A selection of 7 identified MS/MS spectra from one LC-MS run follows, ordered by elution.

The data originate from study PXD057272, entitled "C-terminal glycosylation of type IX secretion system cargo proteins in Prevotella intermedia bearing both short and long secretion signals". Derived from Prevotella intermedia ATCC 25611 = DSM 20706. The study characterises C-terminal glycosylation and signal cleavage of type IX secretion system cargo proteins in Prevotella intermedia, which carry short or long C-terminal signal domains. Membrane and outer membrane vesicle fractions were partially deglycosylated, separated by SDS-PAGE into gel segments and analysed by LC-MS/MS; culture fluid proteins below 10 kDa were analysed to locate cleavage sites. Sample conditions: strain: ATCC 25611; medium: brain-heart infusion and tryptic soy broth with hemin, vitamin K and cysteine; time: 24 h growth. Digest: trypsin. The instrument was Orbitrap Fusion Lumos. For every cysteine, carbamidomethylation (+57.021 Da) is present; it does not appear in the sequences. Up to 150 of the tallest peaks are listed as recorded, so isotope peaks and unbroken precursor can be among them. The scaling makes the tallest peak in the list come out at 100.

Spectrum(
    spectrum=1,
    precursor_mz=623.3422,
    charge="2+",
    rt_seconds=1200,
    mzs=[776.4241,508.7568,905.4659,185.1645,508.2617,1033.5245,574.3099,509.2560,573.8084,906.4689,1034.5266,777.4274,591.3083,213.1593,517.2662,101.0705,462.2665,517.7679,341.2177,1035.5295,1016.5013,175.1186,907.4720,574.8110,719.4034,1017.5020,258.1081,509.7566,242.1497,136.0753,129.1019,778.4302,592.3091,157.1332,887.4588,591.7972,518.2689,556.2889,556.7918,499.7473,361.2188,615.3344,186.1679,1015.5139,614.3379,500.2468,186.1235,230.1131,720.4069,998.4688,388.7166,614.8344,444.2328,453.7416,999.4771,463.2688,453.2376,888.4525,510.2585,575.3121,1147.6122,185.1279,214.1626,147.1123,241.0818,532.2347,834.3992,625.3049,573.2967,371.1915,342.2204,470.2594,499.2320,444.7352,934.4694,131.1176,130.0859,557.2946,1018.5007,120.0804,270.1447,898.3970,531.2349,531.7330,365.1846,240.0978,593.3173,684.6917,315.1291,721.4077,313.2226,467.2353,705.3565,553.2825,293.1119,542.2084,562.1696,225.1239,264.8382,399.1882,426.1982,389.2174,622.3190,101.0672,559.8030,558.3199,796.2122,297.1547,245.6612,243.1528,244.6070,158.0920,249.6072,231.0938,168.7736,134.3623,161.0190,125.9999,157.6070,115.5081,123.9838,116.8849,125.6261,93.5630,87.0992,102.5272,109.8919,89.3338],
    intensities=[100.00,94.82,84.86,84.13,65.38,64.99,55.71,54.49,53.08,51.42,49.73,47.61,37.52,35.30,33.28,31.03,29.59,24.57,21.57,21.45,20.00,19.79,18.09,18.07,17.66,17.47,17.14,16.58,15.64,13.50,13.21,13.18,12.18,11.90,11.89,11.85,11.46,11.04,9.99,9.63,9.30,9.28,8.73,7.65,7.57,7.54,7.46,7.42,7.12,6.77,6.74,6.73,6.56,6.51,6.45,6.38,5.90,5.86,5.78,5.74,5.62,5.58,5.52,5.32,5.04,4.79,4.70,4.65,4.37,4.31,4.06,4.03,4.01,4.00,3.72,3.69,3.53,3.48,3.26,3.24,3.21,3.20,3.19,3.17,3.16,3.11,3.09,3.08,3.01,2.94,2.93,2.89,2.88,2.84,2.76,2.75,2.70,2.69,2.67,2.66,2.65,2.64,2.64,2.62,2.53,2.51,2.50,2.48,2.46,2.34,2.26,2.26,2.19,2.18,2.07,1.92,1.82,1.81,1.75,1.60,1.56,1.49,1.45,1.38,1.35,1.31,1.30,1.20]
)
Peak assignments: y(1) +R at 175.12, y(3) +SV at 361.22, y(4) +T at 462.27, y(5) +E at 591.31, y(6) +K at 719.40, y(7) +G at 776.42, y(7)²⁺ at 388.72, y(8) +E at 905.47, y(8)²⁺ at 453.24, y(9) +Q at 1033.52, y(9)²⁺ at 517.27, y(10)²⁺ +L at 573.81, b(2) +VL at 213.16, b(3) +Q at 341.22, b(4) +E at 470.26, y(1)-NH3 at 158.09, y(5)-H2O at 573.30, y(8)-H2O at 887.46, y(8)-H2O²⁺ at 444.23, y(9)-H2O at 1015.51, y(9)-NH3 at 1016.50, y(9)-H2O²⁺ at 508.26, y(9)-NH3²⁺ at 508.76, a(2) at 185.16, a(3) at 313.22, prec-H2O²⁺ at 614.34, internal-GK at 186.12, internal-QE-CO at 230.11, internal-QE-H2O at 240.10, internal-LQ at 242.15, internal-QE at 258.11, internal-QEG at 315.13, internal-LQE at 371.19, imm(Q) at 101.07, a(2) iso1 at 186.17, b(2) iso1 at 214.16, internal-LQ iso1 at 243.15, b(3) iso1 at 342.22, y(7)²⁺ iso1 at 389.22, y(8)-H2O²⁺ iso1 at 444.74, y(8)²⁺ iso1 at 453.74, y(4) iso1 at 463.27, y(9)-NH3²⁺ iso1 at 509.26, y(9)-NH3²⁺ iso2 at 509.76, y(9)-NH3²⁺ iso3 at 510.26, y(9)²⁺ iso1 at 517.77, y(9)²⁺ iso2 at 518.27, y(10)²⁺ iso1 at 574.31, y(10)²⁺ iso2 at 574.81, y(10)²⁺ iso3 at 575.31, y(5) iso1 at 592.31, y(5) iso2 at 593.32, prec-H2O²⁺ iso1 at 614.83, prec-H2O²⁺ iso2 at 615.33, y(6) iso1 at 720.41, y(6) iso2 at 721.41, y(7) iso1 at 777.43, y(7) iso2 at 778.43, y(8) iso1 at 906.47, y(8) iso2 at 907.47, y(9)-NH3 iso1 at 1017.50, y(9)-NH3 iso2 at 1018.50, y(9) iso1 at 1034.53, y(9) iso2 at 1035.53
Suggested sequence: VLQEGKETSVR (very high, 99%)
Modifications: none | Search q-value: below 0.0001

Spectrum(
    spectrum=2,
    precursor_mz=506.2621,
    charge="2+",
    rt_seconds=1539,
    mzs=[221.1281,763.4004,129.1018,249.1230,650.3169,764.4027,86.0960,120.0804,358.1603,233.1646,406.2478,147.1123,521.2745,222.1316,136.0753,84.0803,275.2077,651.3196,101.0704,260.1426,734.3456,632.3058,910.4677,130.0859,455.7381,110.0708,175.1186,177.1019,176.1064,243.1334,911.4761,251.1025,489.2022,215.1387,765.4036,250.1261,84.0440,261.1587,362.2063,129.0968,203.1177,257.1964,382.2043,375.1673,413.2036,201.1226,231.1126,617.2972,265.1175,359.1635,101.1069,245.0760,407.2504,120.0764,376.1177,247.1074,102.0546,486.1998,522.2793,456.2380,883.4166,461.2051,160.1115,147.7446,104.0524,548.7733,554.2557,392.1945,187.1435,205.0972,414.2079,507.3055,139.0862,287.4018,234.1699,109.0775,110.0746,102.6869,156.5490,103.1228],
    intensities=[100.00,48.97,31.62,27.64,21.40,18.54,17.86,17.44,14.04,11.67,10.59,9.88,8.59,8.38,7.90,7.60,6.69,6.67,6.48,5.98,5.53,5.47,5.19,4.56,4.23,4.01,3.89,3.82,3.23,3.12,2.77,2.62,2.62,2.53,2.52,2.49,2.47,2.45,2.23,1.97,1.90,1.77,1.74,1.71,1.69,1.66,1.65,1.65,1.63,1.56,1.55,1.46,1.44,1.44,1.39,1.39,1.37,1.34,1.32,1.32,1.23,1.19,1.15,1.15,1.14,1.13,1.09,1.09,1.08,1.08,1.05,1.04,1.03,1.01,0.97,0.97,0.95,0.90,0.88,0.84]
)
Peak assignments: y(1) +K at 147.11, y(2) +K at 275.21, y(3) +M at 406.25, y(4) +D at 521.27, y(5) +E at 650.32, y(6) +I at 763.40, y(6)²⁺ at 382.20, y(7) +F at 910.47, y(7)²⁺ at 455.74, b(2) +TF at 249.12, b(3) +I at 362.21, y(1)-H2O at 129.10, y(1)-NH3 at 130.09, y(2)-H2O at 257.20, y(5)-H2O at 632.31, b(2)-H2O at 231.11, a(2) at 221.13, internal-IE-CO at 215.14, internal-FI-CO at 233.16, internal-IE at 243.13, internal-ED at 245.08, internal-MK at 260.14, internal-FI at 261.16, internal-IED at 358.16, internal-DMK at 375.17, internal-EDM at 376.12, internal-IEDM at 489.20, imm(E-H2O) at 84.04, imm(K-NH3) at 84.08, imm(L/I) at 86.10, imm(K) at 101.11, imm(E) at 102.05, imm(M) at 104.05, imm(F) at 120.08, a(2) iso1 at 222.13, internal-FI-CO iso1 at 234.17, b(2) iso1 at 250.13, internal-IED iso1 at 359.16, y(3) iso1 at 407.25, y(7)²⁺ iso1 at 456.24, y(4) iso1 at 522.28, y(5) iso1 at 651.32, y(6) iso1 at 764.40, y(6) iso2 at 765.40, y(7) iso1 at 911.48
Suggested sequence: TFIEDMKK (very high, 99%)
Modifications: none | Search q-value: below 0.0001

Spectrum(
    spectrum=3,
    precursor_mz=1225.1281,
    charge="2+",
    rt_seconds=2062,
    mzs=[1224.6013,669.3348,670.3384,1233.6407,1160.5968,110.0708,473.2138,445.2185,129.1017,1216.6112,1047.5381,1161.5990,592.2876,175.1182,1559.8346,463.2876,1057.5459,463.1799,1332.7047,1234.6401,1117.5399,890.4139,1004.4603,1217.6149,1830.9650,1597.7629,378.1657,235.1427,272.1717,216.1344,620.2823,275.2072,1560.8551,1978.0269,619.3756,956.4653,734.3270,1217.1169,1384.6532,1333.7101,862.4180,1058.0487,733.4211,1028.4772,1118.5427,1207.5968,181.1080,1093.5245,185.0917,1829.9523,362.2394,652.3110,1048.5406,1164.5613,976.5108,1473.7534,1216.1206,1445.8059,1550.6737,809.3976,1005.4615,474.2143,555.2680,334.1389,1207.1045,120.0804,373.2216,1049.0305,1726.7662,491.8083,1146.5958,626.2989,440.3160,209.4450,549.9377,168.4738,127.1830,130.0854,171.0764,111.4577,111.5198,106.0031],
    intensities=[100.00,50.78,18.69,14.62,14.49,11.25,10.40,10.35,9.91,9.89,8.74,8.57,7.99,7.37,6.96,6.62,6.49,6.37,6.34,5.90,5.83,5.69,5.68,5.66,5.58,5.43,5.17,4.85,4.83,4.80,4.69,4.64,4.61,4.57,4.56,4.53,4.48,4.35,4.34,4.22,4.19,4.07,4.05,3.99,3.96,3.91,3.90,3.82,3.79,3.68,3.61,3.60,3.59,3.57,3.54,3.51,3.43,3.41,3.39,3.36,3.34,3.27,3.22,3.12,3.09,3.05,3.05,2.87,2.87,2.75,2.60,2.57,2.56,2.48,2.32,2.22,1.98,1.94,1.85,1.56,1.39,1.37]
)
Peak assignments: y(2) +KK at 275.21, y(3) +S at 362.24, y(4) +T at 463.29, y(6) +GV at 619.38, y(7) +N at 733.42, y(9) +NE at 976.51, y(10) +A at 1047.54, y(11) +V at 1146.60, y(12) +S at 1233.64, y(13) +V at 1332.70, y(14) +L at 1445.81, y(15) +N at 1559.83, y(18) +NGV at 1829.95, y(20)²⁺ +HF at 1057.55, b(4) at 473.21, b(5) +F at 620.28, b(6) +N at 734.33, b(8) +GV at 890.41, b(9) +N at 1004.46, b(10) +L at 1117.54, b(11) +V at 1216.61, b(14) +SVA at 1473.75, y(1)-H2O at 129.10, y(1)-NH3 at 130.09, a(4) at 445.22, a(5) at 592.29, a(8) at 862.42, prec-H2O²⁺ at 1216.12, internal-SK at 216.13, imm(H) at 110.07, imm(F) at 120.08, b(4) iso1 at 474.21, b(9) iso1 at 1005.46, y(10) iso1 at 1048.54, y(20)²⁺ iso1 at 1058.05, b(10) iso1 at 1118.54, b(11) iso1 at 1217.61, y(12) iso1 at 1234.64, y(13) iso1 at 1333.71, y(18) iso1 at 1830.97
Suggested sequence: TYAHFNGVNLVSVANENGVTSKK (very high, 99%)
Modifications: none | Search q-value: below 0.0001

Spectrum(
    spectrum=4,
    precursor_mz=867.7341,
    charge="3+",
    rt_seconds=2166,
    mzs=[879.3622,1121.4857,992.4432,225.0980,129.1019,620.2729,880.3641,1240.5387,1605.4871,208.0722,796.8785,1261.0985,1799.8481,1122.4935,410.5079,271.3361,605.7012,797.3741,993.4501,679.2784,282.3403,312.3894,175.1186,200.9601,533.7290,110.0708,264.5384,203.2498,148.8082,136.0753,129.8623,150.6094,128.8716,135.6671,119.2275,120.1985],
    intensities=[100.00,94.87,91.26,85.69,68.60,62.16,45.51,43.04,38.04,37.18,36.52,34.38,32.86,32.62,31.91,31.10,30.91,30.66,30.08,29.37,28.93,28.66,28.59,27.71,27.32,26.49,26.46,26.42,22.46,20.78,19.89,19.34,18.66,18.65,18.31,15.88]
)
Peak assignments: y(1) +R at 175.12, y(5) at 679.28, y(7) +AE at 879.36, y(8) +I at 992.44, y(9) +E at 1121.49, b(2) +SH at 225.10, b(11)²⁺ at 620.27, imm(H) at 110.07, y(7) iso1 at 880.36, y(8) iso1 at 993.45, y(9) iso1 at 1122.49
Suggested sequence: SHSANHFTIEDLKEIAETCNER (high, 90%)
Modifications: only the fixed ones | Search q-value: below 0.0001

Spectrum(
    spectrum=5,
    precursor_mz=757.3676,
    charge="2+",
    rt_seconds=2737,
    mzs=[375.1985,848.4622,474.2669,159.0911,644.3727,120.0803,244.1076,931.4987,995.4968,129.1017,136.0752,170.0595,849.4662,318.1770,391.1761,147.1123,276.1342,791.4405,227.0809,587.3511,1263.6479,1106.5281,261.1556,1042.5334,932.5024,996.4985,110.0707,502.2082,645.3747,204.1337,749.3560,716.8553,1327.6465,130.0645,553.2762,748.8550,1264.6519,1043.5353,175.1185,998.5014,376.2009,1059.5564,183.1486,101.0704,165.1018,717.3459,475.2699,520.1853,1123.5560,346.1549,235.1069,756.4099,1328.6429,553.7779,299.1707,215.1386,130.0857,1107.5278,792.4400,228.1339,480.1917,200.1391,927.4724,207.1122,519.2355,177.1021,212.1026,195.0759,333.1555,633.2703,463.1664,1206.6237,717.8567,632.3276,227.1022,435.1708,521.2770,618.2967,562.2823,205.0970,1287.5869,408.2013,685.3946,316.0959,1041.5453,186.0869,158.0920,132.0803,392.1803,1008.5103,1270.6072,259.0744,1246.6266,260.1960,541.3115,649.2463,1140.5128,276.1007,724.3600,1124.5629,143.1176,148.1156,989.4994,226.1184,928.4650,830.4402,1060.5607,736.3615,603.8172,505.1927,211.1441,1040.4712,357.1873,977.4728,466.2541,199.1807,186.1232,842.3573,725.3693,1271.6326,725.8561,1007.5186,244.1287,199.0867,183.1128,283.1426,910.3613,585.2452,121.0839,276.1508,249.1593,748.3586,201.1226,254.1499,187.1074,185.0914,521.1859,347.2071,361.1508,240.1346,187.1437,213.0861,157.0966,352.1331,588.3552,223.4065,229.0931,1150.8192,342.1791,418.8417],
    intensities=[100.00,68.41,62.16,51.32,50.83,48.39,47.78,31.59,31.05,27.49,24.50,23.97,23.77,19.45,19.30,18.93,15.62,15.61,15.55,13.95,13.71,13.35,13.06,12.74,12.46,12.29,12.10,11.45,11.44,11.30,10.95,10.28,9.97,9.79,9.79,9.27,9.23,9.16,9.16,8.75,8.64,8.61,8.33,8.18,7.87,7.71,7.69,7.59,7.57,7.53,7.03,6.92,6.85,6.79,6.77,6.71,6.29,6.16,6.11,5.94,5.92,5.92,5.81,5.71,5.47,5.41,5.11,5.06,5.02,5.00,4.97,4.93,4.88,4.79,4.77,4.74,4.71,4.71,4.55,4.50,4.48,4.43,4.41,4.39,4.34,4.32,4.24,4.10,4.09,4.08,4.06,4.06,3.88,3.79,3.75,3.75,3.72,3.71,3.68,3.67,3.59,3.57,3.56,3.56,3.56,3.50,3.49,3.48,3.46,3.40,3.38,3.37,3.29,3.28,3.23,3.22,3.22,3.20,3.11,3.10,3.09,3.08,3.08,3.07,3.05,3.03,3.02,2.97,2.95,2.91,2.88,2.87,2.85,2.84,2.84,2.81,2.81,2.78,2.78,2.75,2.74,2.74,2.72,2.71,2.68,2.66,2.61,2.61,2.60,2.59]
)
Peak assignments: y(1) +K at 147.11, y(2) +G at 204.13, y(3) +G at 261.16, y(4) +G at 318.18, y(5) +G at 375.20, y(6) +V at 474.27, y(7) +I at 587.35, y(8) +G at 644.37, y(9) +F at 791.44, y(10) +G at 848.46, y(11) +M(ox) at 995.50, y(12) +Q at 1123.56, y(12)²⁺ at 562.28, y(14) +GF at 1327.65, b(2) +WG at 244.11, b(3) +F at 391.18, b(4) +Q at 519.24, b(9) at 1040.47, y(1)-H2O at 129.10, y(1)-NH3 at 130.09, y(2)-H2O at 186.12, y(2)-NH3 at 187.11, y(3)-NH3 at 244.13, y(11)-CH4SO at 931.50, y(12)-CH4SO at 1059.56, y(12)-NH3 at 1106.53, y(13)-CH4SO at 1206.62, y(14)-CH4SO at 1263.65, b(4)-NH3 at 502.21, b(5)-NH3 at 649.25, b(8)-NH3 at 910.36, prec-CH4SO²⁺ at 725.37, prec-H2O²⁺ at 748.36, prec-NH3²⁺ at 748.86, internal-VG at 157.10, internal-GF-CO at 177.10, internal-GF at 205.10, internal-GGGG at 229.09, internal-QM(ox) at 276.10, internal-FQ at 276.13, internal-GFQ at 333.16, internal-M(ox)GF at 352.13, internal-GFQM(ox) at 480.19, imm(Q) at 101.07, imm(F) at 120.08, imm(W) at 159.09, imm(F) iso1 at 121.08, y(1) iso1 at 148.12, y(5) iso1 at 376.20, b(3) iso1 at 392.18, y(6) iso1 at 475.27, y(7) iso1 at 588.36, y(8) iso1 at 645.37, prec-NH3²⁺ iso1 at 749.36, y(9) iso1 at 792.44, y(10) iso1 at 849.47, y(11)-CH4SO iso1 at 932.50, y(11) iso1 at 996.50, y(12)-CH4SO iso1 at 1060.56, y(12)-NH3 iso1 at 1107.53, y(12) iso1 at 1124.56, y(14)-CH4SO iso1 at 1264.65, y(14) iso1 at 1328.64
Suggested sequence: WGFQM(ox)GFGIVGGGGK (very high, 99%)
Modifications: oxidation on M5 | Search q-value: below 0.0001

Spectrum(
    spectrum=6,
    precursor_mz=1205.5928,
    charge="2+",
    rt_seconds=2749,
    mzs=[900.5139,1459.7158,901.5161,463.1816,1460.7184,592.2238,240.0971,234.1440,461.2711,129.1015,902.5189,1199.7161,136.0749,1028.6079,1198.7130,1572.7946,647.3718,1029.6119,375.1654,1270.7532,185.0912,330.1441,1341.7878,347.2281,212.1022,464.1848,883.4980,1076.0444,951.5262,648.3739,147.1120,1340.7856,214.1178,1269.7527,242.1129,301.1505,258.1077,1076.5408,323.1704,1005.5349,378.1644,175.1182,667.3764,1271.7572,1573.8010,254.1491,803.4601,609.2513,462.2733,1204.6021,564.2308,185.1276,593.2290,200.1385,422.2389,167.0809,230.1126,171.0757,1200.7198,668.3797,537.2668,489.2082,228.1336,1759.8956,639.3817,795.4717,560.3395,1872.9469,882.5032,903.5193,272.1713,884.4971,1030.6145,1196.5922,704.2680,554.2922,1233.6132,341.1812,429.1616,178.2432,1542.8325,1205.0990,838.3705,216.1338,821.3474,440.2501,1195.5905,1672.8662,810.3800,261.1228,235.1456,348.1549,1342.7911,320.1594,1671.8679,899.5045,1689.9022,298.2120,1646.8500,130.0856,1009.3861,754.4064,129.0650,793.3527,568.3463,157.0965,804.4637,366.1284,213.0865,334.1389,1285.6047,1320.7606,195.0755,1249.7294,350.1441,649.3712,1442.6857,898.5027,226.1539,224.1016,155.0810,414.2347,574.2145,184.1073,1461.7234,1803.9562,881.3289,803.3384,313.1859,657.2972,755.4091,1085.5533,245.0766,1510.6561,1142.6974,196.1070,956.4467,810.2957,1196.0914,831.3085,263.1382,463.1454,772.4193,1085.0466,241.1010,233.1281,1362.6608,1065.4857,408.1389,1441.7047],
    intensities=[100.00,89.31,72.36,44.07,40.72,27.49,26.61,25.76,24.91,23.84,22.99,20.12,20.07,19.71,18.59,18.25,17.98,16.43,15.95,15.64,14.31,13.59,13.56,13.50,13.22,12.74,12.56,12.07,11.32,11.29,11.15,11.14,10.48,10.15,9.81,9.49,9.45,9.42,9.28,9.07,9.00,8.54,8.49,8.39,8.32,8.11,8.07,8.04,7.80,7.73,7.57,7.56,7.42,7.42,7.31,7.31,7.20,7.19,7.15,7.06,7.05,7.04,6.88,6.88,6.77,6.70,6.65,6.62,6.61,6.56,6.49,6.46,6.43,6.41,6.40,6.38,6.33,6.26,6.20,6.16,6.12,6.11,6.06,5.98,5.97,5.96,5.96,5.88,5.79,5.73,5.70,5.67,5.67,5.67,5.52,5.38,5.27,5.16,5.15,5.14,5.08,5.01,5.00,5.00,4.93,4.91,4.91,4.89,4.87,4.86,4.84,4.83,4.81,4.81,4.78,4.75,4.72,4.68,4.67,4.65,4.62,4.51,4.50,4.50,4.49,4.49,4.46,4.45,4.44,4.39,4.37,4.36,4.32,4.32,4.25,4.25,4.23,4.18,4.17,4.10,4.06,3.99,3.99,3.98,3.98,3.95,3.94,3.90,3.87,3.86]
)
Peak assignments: y(1) +R at 175.12, y(8) at 1005.53, y(10) +NN at 1233.61, y(11) +E at 1362.66, y(12) +P at 1459.72, y(13) +I at 1572.79, y(14) +V at 1671.87, y(16) +NS at 1872.95, b(2) +YP at 261.12, b(3) +N at 375.17, b(7) at 838.37, y(12)-H2O at 1441.70, y(12)-NH3 at 1442.69, b(7)-NH3 at 821.35, a(2) at 233.13, a(7) at 810.38, imm(Y) at 136.07, y(12) iso1 at 1460.72, y(12) iso2 at 1461.72, y(13) iso1 at 1573.80, y(14) iso1 at 1672.87
Suggested sequence: YPNYNSVIPENNPYQITIDR (high, 90%)
Modifications: none | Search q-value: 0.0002

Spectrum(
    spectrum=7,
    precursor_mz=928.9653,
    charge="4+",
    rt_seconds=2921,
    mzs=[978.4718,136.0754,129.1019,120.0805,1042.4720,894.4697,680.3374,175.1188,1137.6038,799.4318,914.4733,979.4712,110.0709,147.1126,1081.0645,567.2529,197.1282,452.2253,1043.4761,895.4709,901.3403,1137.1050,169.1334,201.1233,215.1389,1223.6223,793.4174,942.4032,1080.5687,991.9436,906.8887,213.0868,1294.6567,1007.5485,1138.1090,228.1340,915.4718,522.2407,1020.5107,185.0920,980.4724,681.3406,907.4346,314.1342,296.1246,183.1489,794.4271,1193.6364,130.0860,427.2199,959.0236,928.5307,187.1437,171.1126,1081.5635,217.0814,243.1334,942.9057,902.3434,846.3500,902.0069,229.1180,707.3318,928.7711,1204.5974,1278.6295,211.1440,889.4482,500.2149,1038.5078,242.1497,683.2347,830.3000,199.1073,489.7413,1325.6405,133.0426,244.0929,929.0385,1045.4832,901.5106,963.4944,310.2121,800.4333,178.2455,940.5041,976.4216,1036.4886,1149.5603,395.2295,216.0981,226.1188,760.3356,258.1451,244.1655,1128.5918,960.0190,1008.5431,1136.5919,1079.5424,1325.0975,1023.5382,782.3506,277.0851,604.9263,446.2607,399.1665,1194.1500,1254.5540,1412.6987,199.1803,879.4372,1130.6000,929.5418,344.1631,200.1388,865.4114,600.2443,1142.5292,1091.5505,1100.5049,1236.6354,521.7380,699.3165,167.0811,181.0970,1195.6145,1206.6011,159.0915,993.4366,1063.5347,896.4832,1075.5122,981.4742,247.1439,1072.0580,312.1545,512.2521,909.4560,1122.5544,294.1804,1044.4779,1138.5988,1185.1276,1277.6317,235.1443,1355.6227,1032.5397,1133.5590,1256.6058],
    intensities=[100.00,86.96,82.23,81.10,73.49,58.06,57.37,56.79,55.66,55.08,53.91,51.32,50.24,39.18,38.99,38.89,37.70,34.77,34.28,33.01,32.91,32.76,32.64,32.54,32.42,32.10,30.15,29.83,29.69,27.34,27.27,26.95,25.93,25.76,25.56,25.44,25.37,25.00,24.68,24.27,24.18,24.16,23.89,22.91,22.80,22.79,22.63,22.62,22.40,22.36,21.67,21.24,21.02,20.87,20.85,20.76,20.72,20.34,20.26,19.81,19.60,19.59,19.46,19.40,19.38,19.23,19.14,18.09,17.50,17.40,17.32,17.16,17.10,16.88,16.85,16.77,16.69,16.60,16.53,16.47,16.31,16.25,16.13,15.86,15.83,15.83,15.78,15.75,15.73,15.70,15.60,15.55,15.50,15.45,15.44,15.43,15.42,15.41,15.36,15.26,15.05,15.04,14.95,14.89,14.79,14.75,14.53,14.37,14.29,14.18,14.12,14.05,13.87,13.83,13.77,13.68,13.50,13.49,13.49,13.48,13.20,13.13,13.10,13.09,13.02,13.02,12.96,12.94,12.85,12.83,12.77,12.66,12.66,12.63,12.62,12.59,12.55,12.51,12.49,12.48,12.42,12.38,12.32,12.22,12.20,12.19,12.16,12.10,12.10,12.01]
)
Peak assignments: y(1) +K at 147.11, y(4) +LAD at 446.26, y(7) +PQQ at 799.43, y(16)²⁺ at 901.51, y(17)²⁺ +D at 959.02, y(18)²⁺ +E at 1023.54, y(19)²⁺ +N at 1080.57, y(20)²⁺ +I at 1137.11, y(21)²⁺ +I at 1193.64, b(2) +M(ox)E at 277.09, b(5) +ENY at 683.23, b(6) +F at 830.30, b(7) +A at 901.34, y(1)-H2O at 129.10, y(1)-NH3 at 130.09, y(19)-NH3²⁺ at 1072.06, y(20)-NH3²⁺ at 1128.59, y(21)-NH3²⁺ at 1185.13, b(2)-CH4SO at 213.09, internal-GGI at 228.13, internal-PSE-H2O at 296.12, internal-PSE at 314.13, internal-PSEL at 427.22, imm(H) at 110.07, imm(F) at 120.08, imm(Y) at 136.08, y(7) iso1 at 800.43, y(16)²⁺ iso1 at 902.01, b(7) iso1 at 902.34, y(19)²⁺ iso1 at 1081.06, y(19)²⁺ iso2 at 1081.56, y(20)²⁺ iso1 at 1137.60, y(20)²⁺ iso2 at 1138.11
Suggested sequence: M(ox)EENYFAPSELIINEDGGIFHLHLKPQQLADK (high, 90%)
Modifications: oxidation on M1 | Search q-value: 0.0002
Probable second peptide in the scan: ANPNHTGKEEYNYFM(ox)AVCFQASELTILDYNR (4+, m/z 928.67): y(1) at 175.12, y(3) at 452.23, y(4) at 567.25, y(5) at 680.34, y(6) at 793.42, y(7) at 894.47, y(8) at 1007.55, y(9) at 1136.59, y(10) at 1223.62, y(11) at 1294.66